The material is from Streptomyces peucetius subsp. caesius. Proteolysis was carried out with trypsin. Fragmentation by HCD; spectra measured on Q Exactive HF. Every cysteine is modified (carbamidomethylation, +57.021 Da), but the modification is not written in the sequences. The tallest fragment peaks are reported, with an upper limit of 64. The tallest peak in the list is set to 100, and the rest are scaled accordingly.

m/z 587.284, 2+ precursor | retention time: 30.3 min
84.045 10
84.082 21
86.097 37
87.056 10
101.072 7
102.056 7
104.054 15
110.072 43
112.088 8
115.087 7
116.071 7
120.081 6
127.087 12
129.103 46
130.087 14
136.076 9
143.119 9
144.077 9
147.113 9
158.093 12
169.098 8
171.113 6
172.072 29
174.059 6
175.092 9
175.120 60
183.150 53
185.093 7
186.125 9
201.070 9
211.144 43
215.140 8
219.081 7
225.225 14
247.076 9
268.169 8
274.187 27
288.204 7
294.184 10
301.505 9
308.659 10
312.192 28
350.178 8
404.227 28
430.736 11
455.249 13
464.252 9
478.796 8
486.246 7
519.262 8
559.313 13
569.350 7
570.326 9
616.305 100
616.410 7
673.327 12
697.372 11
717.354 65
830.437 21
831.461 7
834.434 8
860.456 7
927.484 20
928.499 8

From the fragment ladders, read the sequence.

The precursor at m/z 587.284, charge 2+, has a neutral mass of 1172.553 Da.

The y-ion series, read from the C-terminus, with a start of 19.018 (water plus a proton):
y1 175.120: +156.102 = R
y3 404.227: +229.107 = tentatively Q + T, order unknown
y4 519.262: +115.035 = D
y5 616.305: +97.043 = P
y6 717.354: +101.049 = T
y7 830.437: +113.083 = L/I
y8 927.484: +97.047 = P
From the last y ion to the whole peptide (MH+): 246.08 = tentatively D + M, order unknown

What the steps support is [gap 246.08]PLTPD[gap 229.107]R; they leave the rest open. L stands for leucine or isoleucine, which have the same mass.

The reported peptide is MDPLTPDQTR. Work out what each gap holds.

MD accounts for the 246.08 gap (calc. 246.067).
QT accounts for the 229.107 gap (calc. 229.106).
The peptide's calculated mass is 1172.550 Da.

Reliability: 0.99
Annotation: 175.120 y1; 404.227 y3; 519.262 y4; 616.305 y5; 308.659 y5^2; 717.354 y6; 830.437 y7; 927.484 y8; 464.252 y8^2; 247.076 b2; 158.093 y1-NH3; 350.178 y6-H2O^2; 455.249 y8-H2O^2; 219.081 a2; 294.184 int(PLT-H2O); 312.192 int(PLT); 84.045 Imm-Q-NH3; 86.097 Imm-L/I; 101.072 Imm-Q; 104.054 Imm-M; 112.088 Imm-R-NH3